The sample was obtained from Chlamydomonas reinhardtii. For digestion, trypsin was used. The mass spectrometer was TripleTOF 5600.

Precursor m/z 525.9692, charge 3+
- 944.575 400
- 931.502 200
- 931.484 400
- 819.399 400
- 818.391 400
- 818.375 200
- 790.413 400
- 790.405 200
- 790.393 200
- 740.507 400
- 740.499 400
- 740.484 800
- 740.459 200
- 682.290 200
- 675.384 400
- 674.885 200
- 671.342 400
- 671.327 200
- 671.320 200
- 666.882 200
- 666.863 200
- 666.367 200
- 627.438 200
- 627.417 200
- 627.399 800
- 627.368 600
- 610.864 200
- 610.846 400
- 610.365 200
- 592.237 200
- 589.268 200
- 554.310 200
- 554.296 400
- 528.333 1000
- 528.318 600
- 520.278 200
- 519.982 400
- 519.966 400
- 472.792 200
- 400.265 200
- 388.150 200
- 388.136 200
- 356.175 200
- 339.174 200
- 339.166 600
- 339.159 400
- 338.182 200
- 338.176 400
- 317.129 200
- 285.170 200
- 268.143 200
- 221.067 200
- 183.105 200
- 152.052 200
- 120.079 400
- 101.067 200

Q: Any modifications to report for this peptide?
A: Yes, the peptide is modified: dioxidation on M5.

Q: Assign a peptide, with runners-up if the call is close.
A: QVQIM[Dioxidation]GFLVQRPK
Estimated probability: 0.90

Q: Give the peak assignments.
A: 120.079 immonium F; 285.170 internal QR; 338.182 b3-H2O; 339.166 b3-NH3; 400.265 y3; 472.792 y8(2+); 519.966 parent-H2O(3+); 520.278 parent-NH3(3+); 528.318 y4; 554.296 y9(2+); 610.365 y5-NH3; 610.846 y10(2+); 627.399 y5; 666.367 y11-NH3(2+); 666.863 b11(2+); 671.320 b6-H2O; 674.885 y11(2+); 740.484 y6; 818.391 b7-H2O; 819.399 b7-H2O+i; 931.484 b8-H2O; 944.575 y8

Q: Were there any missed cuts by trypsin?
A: There are none.

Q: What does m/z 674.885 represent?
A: The peak at m/z 674.885 belongs to y11(2+), i.e. the last 11 residues (QIMGFLVQRPK), charge 2+.

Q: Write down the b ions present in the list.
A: b11.

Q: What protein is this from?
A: Ribulose bisphosphate carboxylase small subunit, chloroplastic 1 (RBCS1, P00873), residues 160 to 172 (other genes whose proteins hold it: 1).